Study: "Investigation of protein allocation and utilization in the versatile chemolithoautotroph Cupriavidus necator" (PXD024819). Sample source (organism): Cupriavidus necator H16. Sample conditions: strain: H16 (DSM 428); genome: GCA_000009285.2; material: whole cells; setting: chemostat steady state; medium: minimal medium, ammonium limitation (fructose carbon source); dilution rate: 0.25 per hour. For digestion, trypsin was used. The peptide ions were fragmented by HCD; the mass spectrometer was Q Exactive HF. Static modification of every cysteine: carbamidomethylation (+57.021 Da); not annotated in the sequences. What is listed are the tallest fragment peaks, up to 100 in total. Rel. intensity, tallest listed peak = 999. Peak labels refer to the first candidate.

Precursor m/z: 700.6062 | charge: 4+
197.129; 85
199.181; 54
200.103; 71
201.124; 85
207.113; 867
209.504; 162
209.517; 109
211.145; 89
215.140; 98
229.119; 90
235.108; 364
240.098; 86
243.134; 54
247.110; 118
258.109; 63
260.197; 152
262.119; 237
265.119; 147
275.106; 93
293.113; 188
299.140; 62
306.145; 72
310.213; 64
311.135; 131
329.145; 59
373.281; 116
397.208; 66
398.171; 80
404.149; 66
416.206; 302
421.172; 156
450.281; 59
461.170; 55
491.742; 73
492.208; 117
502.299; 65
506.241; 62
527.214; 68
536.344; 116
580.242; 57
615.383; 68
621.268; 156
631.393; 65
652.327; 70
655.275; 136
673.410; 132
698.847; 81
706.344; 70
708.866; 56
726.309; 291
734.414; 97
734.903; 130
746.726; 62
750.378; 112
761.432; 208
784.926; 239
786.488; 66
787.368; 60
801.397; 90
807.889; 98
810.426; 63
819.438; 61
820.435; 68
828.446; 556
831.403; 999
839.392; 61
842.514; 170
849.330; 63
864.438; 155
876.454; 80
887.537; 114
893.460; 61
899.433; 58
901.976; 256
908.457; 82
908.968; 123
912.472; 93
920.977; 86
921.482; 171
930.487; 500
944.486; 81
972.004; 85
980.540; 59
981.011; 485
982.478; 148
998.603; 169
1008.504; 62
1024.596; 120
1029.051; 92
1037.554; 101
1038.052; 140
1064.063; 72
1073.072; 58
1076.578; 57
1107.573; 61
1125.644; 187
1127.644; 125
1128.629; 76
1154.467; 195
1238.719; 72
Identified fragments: 260.197 -> y(2), 373.281 -> y(3), 536.344 -> y(4), 673.410 -> y(5), 786.488 -> y(6), 887.537 -> y(7), 1024.596 -> y(8), 1125.644 -> y(9), 1238.719 -> y(10), 784.926 -> y(13)++, 828.446 -> y(14)++, 901.976 -> y(15)++, 930.487 -> y(16)++, 981.011 -> y(17)++, 1037.554 -> y(18)++, 1073.072 -> y(19)++, 235.108 -> b(2), 398.171 -> b(3), 527.214 -> b(4), 655.275 -> b(5), 726.309 -> b(6), 839.392 -> b(7), 819.438 -> y(14)-H2O++, 893.460 -> y(15)-NH3++, 921.482 -> y(16)-H2O++, 972.004 -> y(17)-H2O++, 1064.063 -> y(19)-H2O++, 207.113 -> a(2), 197.129 -> int LT-H2O, 200.103 -> int QA, 201.124 -> int DL-CO, 215.140 -> int LT, 229.119 -> int DL, 240.098 -> int EQ-H2O, 258.109 -> int EQ, 265.119 -> int YE-CO, 293.113 -> int YE, 306.145 -> int TGF, 311.135 -> int EQA-H2O, 329.145 -> int EQA, 421.172 -> int YEQ, 492.208 -> int YEQA, 1038.052 -> y(18)++ iso1
Possible identities:
- AYYEQALTGFSTNDLTHTLHYLLK	99%
Mods: none
Chemical formula: C129H191N31O39
Monoisotopic mass: 2798.3915 Da
Intensity explained: 53%